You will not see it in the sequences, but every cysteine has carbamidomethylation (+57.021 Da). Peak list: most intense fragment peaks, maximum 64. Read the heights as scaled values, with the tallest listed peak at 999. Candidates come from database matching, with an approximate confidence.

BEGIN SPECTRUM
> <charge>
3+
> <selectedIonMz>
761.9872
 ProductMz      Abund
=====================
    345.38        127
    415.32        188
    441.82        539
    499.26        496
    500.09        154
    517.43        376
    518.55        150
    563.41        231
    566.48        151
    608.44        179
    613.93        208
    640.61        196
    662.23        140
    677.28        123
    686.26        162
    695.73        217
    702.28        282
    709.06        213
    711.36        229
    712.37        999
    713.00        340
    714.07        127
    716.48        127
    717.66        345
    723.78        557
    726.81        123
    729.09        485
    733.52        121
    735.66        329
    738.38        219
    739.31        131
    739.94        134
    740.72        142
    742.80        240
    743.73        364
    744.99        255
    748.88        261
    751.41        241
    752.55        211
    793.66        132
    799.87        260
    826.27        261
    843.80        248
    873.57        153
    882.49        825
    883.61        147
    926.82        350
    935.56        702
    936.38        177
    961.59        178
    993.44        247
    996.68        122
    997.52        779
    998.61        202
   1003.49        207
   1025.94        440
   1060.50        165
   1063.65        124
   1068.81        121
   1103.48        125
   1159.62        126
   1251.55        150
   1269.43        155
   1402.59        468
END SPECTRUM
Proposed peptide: unassigned

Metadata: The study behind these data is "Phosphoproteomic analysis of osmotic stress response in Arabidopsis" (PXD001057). The sample analysed here came from Arabidopsis thaliana. The study identifies Arabidopsis proteins whose phosphorylation changes quickly after hyperosmotic stress (5 min of 0.3 M mannitol). Discovery runs used reciprocal 15N metabolic labeling, each run mixing a treated and a control sample. SCX fractions of the soluble fraction were TiO2-enriched and analysed on an LTQ Orbitrap; targeted SRM validation was done separately. The sample: strain: Columbia-0; genotype: wild type; time: 10 d growth, 5 min treatment; medium: modified Murashige and Skoog liquid medium with 1% sucrose; extract: soluble fraction, phosphopeptides enriched by TiO2; fraction: SCX fraction 4. The measurements were made on LTQ Orbitrap. Fragments were measured at unit resolution, so match them within 0.5 m/z.